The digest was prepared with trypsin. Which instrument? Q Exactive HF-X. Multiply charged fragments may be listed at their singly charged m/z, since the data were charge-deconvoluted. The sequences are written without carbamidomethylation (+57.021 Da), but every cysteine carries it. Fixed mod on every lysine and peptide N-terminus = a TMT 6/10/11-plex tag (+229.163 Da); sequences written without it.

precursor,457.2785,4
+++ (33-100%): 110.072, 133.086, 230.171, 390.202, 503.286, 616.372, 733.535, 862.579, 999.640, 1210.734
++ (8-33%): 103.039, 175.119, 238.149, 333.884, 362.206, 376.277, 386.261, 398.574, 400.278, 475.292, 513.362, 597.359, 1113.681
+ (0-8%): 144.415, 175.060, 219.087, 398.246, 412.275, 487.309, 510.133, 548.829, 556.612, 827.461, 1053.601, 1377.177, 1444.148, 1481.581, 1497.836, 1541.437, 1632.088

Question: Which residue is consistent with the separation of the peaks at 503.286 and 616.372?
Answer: They sit 113.086 apart, and that matches leucine or isoleucine (L/I) (residue mass 113.084).

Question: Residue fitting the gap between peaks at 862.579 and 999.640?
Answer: Gap of 137.061 observed, consistent with residue mass 137.059 for histidine (H).

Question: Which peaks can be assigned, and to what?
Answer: 376.28 y1 +K | 733.54 y2 +K | 862.58 y3 +E | 999.64 y4 +H | 333.88 y4^3+ | 1113.68 y5 +N | 1210.73 y6 +P | 390.20 b1 +C | 503.29 b2 +I | 616.37 b3 +I | 827.46 b5 +PN | 548.83 y5-17^2+ | 597.36 y6-17^2+ | 362.21 a1 | 475.29 a2 | 487.31 EK internal | 110.07 imm H | 230.17 tag ion

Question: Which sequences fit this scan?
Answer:
1. CIIPNHEKK | secure

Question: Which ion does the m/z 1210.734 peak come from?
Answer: mz=1210.734; ion=y6; description=the last 6 residues (PNHEKK), charge 1+